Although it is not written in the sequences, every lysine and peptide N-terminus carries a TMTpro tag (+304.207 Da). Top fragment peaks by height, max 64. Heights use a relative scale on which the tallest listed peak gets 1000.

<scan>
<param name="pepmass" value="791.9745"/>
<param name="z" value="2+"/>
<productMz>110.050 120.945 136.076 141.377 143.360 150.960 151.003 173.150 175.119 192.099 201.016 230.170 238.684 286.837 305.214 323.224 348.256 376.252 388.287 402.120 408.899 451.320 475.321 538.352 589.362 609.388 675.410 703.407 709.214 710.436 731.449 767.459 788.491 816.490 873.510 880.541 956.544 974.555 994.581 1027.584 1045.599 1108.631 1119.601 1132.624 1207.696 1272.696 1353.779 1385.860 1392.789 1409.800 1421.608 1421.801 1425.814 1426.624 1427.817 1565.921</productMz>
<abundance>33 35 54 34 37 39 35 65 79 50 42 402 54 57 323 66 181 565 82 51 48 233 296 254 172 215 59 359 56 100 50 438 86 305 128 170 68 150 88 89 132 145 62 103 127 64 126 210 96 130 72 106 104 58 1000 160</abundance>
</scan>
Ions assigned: {"cleaved tag": 305.214, "a1": 348.256, "b1": 376.252, "y1": 451.320, "b2": 475.321, "y2": 538.352, "b3": 589.362, "y3": 609.388, "a4": 675.410, "b4": 703.407, "y4": 710.436, "y5": 767.459, "a5": 788.491, "b5": 816.490, "b6": 873.510, "y6": 880.541, "b7-H2O": 956.544, "b7": 974.555, "y7": 994.581, "b8-H2O": 1027.584, "b8": 1045.599, "y8": 1108.631, "b9": 1132.624, "y9": 1207.696}
Proposed peptide: AVNNLGTASK
Probability: 99%
Not ruled out: n/a
Elemental formula: C56[13C]14H121N15[15N]4O21; Theoretical neutral mass: 1581.9336 Da; Precursor mass error: +0.6 ppm; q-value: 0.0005; Protein: Titin (Ttn, A2ASS6); Location: 17987-17996; Observed mass: 1581.934 Da; Termini: one end was not made by the enzyme

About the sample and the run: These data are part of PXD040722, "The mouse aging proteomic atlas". The origin of the sample is Mus musculus. Sample conditions: strain: C57BL/6J; genotype: wild type; mixed in run: ages 6, 15, 24 and 30 months. The sample was digested using trypsin. Spectra were acquired on Orbitrap Fusion Lumos.